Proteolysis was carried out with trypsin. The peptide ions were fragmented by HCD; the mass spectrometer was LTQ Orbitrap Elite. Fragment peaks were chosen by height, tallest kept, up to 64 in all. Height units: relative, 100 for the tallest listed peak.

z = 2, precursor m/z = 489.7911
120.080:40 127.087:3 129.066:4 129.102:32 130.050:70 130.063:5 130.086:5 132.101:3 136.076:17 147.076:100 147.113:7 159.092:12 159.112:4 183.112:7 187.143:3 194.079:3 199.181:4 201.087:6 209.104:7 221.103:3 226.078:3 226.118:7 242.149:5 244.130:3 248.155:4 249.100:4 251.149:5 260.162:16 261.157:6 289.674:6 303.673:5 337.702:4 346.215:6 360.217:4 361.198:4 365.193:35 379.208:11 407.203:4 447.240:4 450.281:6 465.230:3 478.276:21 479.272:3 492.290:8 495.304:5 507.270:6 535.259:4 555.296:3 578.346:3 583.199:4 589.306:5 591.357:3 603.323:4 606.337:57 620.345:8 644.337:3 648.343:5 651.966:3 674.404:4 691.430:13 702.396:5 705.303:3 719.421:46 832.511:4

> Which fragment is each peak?
147.076 is y1 | 260.162 is y2 | 365.193 is b3 | 478.276 is b4 | 606.337 is b5 | 303.673 is b5++ | 719.421 is b6 | 360.217 is b6++ | 832.511 is b7 | 129.066 is y1-H2O | 130.050 is y1-NH3 | 242.149 is y2-H2O | 589.306 is b5-NH3 | 702.396 is b6-NH3 | 450.281 is a4 | 578.346 is a5 | 691.430 is a6 | 251.149 is internal-HI | 379.208 is internal-QHI | 492.290 is internal-HIQL | 507.270 is internal-QHIQ

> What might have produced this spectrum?
VQHIQLLQ
Confidence: 0.95